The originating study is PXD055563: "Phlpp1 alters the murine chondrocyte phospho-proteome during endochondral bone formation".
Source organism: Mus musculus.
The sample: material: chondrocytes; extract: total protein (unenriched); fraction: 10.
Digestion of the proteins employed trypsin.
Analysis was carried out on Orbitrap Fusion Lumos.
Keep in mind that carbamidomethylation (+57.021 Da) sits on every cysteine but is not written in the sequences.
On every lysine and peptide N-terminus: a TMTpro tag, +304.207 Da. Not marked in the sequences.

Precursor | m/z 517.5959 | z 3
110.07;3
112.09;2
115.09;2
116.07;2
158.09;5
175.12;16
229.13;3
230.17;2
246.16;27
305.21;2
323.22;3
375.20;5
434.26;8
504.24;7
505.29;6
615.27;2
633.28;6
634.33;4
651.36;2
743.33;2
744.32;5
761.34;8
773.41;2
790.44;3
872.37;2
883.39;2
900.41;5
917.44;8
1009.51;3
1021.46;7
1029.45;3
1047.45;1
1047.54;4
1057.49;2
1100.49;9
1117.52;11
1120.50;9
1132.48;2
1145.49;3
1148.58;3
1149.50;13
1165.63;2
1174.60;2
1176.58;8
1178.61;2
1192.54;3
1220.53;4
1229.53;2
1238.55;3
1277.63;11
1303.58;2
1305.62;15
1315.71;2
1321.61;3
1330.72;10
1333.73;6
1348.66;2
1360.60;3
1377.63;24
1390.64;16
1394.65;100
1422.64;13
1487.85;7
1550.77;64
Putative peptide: EAERQEEEAR
Chance of being right: 99%
Competing matches: -
Modifications: only the fixed ones | Molecular formula: C56[13C]7H104N18[15N]2O25 | Calculated monoisotopic mass: 1549.7657 Da | Mass error: +0.1 ppm | Cleavages seen: 9 of 9 | Source protein: Capping protein-inhibiting regulator of actin dynamics (Cracd, Q5PR69) | Protein's organism: Mus musculus | Precursor neutral mass: 1549.766 Da | Order not fixed by the main ion series: none
Marked peaks: 112.09 (imm R-NH3) | 158.09 (y1-NH3+) | 175.12 (y1+) | 229.13 (y2-NH3+) | 246.16 (y2+) | 305.21 (whole tag) | 375.20 (y3+) | 434.26 (b1+) | 504.24 (y4+) | 505.29 (b2+) | 615.27 (y5-H2O+) | 633.28 (y5+) | 634.33 (b3+) | 743.33 (y6-H2O+) | 744.32 (y6-NH3+) | 761.34 (y6+) | 773.41 (b4-NH3+) | 790.44 (b4+) | 900.41 (y7-NH3+) | 917.44 (y7+) | 1029.45 (y8-NH3+) | 1047.54 (b6+) | 1100.49 (y9-NH3+) | 1117.52 (y9+) | 1148.58 (a7+) | 1176.58 (b7+) | 1277.63 (a8+) | 1305.62 (b8+) | 1550.77 (precursor+)